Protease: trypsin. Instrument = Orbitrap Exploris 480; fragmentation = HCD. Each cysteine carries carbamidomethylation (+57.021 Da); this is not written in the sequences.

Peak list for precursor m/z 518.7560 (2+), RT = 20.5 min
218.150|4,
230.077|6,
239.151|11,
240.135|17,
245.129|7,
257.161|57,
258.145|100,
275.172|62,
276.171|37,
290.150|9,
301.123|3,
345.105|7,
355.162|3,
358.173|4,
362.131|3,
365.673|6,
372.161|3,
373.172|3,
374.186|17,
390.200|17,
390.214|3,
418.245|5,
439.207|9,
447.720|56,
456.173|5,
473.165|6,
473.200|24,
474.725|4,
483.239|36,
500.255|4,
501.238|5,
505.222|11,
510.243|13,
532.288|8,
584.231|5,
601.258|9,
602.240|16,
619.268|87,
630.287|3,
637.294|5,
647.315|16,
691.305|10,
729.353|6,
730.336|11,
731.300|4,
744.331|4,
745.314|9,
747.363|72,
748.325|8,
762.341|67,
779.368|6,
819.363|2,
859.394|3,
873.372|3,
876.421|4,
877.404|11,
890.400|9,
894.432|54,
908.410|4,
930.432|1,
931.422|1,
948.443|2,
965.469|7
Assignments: 230.077 [int. ND], 257.161 [y2-H2O], 258.145 [y2-NH3], 275.172 [y2], 276.171 [int. FK], 290.150 [b3], 345.105 [int. NDD], 358.173 [int. KND], 365.673 [y6-NH3^2], 373.172 [y3-NH3], 374.186 [y6^2], 390.200 [y3], 390.214 [int. FKN], 418.245 [b4], 439.207 [y7-NH3^2], 447.720 [y7^2], 473.165 [int. NDDQ], 473.200 [int. KNDD], 474.725 [y8-NH3^2], 483.239 [y8^2], 505.222 [y4], 510.243 [p-NH3^2], 532.288 [b5], 601.258 [y5-H2O], 602.240 [y5-NH3], 619.268 [y5], 630.287 [b6-NH3], 647.315 [b6], 729.353 [y6-H2O], 730.336 [y6-NH3], 744.331 [b7-H2O], 745.314 [b7-NH3], 747.363 [y6], 762.341 [b7], 873.372 [b8-NH3], 876.421 [y7-H2O], 877.404 [y7-NH3], 890.400 [b8], 894.432 [y7], 948.443 [y8-NH3], 965.469 [y8]
Candidates, best first:
1) AAFKNDDQK (99%)
Modified residues: none; Chemical formula: C44H69N13O16; Calculated monoisotopic mass: 1035.4985 Da; Matched intensity: 89%; Cleavages seen: 8 of 8; Measured neutral mass: 1035.497 Da